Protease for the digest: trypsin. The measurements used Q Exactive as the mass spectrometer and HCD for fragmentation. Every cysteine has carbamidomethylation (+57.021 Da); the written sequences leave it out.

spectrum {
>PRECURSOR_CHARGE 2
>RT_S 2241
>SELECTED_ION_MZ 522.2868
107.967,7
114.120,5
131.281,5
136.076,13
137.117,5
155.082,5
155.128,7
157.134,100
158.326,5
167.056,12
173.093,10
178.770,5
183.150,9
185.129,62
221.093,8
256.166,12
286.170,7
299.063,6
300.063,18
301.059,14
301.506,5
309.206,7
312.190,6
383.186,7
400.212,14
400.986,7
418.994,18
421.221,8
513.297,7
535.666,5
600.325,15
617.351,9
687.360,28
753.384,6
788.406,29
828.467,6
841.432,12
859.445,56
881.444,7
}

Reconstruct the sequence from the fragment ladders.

The precursor, m/z 522.2868 with charge state 2+, has neutral mass 1042.559 Da.

y series read C-terminus first; origin at water plus a proton (19.018):
y1 155.128: +136.110 = K(+8.01)
y2 286.170: +131.042 = M
y3 400.212: +114.042 = N
y4 513.297: +113.085 = L/I
y5 600.325: +87.028 = S
y6 687.360: +87.035 = S
y7 788.406: +101.046 = T
y8 859.445: +71.039 = A
Gap between the last y ion and the whole peptide (MH+): 184.12 = possibly A + L/I (order not shown)

Start at 1.007 (a proton) and follow the b series from the N-terminus:
b2 185.129: +184.122 = possibly A + L/I (order not shown)
b3 256.166: +71.037 = A

So far the sequence reads [gap 184.122]ATSSLNMK[Label:13C(6)15N(2)], with masses in place of the unread parts. I and L are not distinguished.

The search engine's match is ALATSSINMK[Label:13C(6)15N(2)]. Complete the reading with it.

The gap of 184.122 is AL, calculated 184.121.
Its calculated mass is 1042.557 Da, and the precursor gives 1042.559.

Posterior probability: 99%
Ion assignments: [(157.134, "a2"), (185.129, "b2"), (859.445, "y8"), (788.406, "y7"), (687.360, "y6"), (600.325, "y5"), (400.212, "y3"), (256.166, "b3"), (841.432, "y8-H2O"), (173.093, "internal-AT"), (421.221, "y8-H2O++"), (383.186, "y3-NH3"), (155.128, "y1"), (513.297, "y4"), (286.170, "y2"), (155.082, "internal-AT-H2O"), (137.117, "y1-H2O")]